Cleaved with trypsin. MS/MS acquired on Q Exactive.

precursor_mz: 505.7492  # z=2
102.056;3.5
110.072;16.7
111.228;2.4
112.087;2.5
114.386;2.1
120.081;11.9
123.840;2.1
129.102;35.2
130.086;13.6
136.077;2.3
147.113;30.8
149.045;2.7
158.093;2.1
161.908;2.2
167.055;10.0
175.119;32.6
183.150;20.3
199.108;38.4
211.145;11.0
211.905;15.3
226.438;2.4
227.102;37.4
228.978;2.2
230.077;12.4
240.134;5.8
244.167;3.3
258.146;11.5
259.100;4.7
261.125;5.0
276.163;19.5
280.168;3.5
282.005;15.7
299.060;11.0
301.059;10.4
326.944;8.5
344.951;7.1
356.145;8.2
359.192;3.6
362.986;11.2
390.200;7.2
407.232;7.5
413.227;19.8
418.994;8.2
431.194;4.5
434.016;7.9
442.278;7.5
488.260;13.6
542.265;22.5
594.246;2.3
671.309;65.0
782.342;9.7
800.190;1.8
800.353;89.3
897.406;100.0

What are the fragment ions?
y1 +R = 175.119; y2 +T = 276.163; y3 +H = 413.227; y4 +E = 542.265; y5 +E = 671.309; y6 +E = 800.353; y7 +P = 897.406; b2 +LP = 211.145; y1-NH3 = 158.093; y6-H2O = 782.342; a2 = 183.150; internal PE-CO = 199.108; internal PE = 227.102; internal PEE = 356.145; E immonium = 102.056; H immonium = 110.072; R-NH3 immonium = 112.087

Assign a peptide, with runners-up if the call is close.
LPEEEHTR
Confidence in the match: almost certain

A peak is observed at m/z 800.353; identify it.
m/z 800.353 represents y6, namely the last 6 residues (EEEHTR), charge 1+.